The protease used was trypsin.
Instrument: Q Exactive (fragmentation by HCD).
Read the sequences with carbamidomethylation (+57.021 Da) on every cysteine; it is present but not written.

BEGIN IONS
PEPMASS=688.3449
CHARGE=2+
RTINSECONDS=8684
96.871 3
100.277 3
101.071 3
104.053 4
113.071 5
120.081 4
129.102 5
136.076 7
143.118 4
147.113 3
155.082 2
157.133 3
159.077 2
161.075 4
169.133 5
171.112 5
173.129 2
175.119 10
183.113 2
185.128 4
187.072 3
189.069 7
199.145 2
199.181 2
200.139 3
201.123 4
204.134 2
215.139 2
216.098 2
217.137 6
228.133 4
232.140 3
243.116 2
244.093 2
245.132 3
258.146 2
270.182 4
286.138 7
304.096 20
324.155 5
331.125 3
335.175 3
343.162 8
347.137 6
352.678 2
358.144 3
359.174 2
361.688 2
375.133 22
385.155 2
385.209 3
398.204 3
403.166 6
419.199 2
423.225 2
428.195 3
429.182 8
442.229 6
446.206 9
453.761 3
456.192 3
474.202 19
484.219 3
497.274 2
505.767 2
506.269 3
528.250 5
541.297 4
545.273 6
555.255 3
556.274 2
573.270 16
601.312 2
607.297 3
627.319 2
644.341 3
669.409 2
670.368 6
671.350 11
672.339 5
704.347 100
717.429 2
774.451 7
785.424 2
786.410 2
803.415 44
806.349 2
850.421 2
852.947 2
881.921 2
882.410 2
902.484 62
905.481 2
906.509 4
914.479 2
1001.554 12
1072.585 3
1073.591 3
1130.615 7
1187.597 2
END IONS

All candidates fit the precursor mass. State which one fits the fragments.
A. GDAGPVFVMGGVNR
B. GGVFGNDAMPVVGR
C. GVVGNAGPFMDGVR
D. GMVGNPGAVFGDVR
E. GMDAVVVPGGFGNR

Candidate E: GMDAVVVPGGFGNR. Matched b and y ions stand at 2 for A, 2 for B, 1 for C, 3 for D and 14 for E.

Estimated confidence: near certain
Labelled peaks: 104.053 immonium M | 120.081 immonium F | 143.118 internal-AV-CO | 155.082 internal-PG | 159.077 internal-DA-CO | 161.075 a2+ | 171.112 internal-AV | 175.119 y1+ | 187.072 internal-DA | 189.069 b2+ | 199.145 internal-VV | 270.182 internal-AVV | 286.138 internal-DAV | 304.096 b3+ | 347.137 a4+ | 352.678 y7++ | 359.174 internal-PGGF | 375.133 b4+ | 385.209 internal-DAVV | 446.206 a5+ | 456.192 b5-H2O+ | 474.202 b5+ | 545.273 a6+ | 555.255 b6-H2O+ | 573.270 b6+ | 607.297 y6+ | 644.341 a7+ | 672.339 b7+ | 704.347 y7+ | 803.415 y8+ | 902.484 y9+ | 1001.554 y10+ | 1072.585 y11+ | 1073.591 y11+ isotope